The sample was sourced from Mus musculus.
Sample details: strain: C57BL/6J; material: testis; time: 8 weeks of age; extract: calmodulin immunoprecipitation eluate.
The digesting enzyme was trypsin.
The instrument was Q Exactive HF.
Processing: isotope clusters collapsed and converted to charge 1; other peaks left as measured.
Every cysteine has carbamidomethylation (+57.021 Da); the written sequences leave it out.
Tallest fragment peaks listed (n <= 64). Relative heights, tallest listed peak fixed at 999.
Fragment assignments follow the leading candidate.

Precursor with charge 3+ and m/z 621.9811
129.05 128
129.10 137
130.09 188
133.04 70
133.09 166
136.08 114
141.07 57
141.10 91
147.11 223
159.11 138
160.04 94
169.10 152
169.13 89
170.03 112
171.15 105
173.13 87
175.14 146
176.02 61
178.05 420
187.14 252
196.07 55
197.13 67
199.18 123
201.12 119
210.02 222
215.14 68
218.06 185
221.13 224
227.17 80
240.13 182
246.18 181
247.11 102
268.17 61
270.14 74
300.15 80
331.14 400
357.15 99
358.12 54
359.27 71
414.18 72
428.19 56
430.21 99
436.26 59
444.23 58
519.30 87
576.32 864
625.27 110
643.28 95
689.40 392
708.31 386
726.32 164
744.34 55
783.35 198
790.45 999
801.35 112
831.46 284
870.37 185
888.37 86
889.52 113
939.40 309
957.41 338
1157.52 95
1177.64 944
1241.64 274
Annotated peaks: 147.11 = y1; 246.18 = y2; 359.27 = y3; 519.30 = y4; 576.32 = y5; 689.40 = y6; 790.45 = y7; 889.52 = y8; 169.10 = b2; 268.17 = b3; 428.19 = b4; 643.28 = b7; 744.34 = b8; 801.35 = b9; 129.10 = y1-H2O; 130.09 = y1-NH3; 436.26 = y8-H2O 2+; 625.27 = b7-H2O; 726.32 = b8-H2O; 783.35 = b9-H2O; 870.37 = b10-H2O; 957.41 = b11-H2O; 1157.52 = b13-H2O; 141.10 = a2; 169.13 = PV-CO internal; 173.13 = VT-CO internal; 187.14 = TL-CO internal; 197.13 = PV internal; 201.12 = VT internal; 215.14 = TL internal; 218.06 = CG internal; 331.14 = LGC internal; 414.18 = PVCG internal; 430.21 = GCLV internal; 444.23 = LGCL internal; 133.04 = imm(C(cam))
Match: APVCGGTTGSSVTLGCLVK
ID confidence: 99%
Also possible: none in contention
Modified residues: only the fixed ones
Monoisotopic mass: 1862.9230 Da
Share of listed intensity explained: 56%
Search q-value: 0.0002
Residues the ladder does not order: A1-P2, G5-T7